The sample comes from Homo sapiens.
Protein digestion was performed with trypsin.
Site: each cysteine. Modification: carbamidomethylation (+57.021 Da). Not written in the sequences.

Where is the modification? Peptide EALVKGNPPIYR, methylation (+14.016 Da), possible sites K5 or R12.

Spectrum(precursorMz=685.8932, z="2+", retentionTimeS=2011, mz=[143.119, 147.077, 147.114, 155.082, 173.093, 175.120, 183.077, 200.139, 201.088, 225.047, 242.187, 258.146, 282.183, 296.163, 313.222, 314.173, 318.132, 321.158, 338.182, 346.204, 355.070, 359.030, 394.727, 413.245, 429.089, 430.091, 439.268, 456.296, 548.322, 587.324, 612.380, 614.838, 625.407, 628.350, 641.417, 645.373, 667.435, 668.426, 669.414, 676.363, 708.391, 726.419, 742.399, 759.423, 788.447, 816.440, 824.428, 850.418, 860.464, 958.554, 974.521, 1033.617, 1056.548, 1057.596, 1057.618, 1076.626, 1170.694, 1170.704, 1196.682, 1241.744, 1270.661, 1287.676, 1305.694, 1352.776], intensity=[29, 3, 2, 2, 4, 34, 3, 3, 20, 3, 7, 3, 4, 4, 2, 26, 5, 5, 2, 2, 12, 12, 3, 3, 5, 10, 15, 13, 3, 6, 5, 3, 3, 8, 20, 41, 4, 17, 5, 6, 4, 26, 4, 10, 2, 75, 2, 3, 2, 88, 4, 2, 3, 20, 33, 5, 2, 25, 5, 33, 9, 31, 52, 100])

Answer: K5 (EALVK[+14.0157]GNPPIYR). Modification at K5 explains y1 at 175.120, y5 at 645.373 and y7 at 816.440; modification at R12 does not.

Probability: 90%
Fragment assignments:
| m/z | ion |
|---|---|
| 175.120 | y1 |
| 338.182 | y2 |
| 548.322 | y4 |
| 645.373 | y5 |
| 759.423 | y6 |
| 816.440 | y7 |
| 958.554 | y8 |
| 1057.618 | y9 |
| 1170.694 | y10 |
| 1241.744 | y11 |
| 201.088 | b2 |
| 314.173 | b3 |
| 413.245 | b4 |
| 612.380 | b6 |
| 726.419 | b7 |
| 1033.617 | b10 |
| 1196.682 | b11 |
| 321.158 | y2-NH3 |
| 628.350 | y5-NH3 |
| 742.399 | y6-NH3 |
| 183.077 | b2-H2O |
| 296.163 | b3-H2O |
| 173.093 | a2 |
| 200.139 | int(K[+14.0157]G) |
| 242.187 | int(VK[+14.0157]) |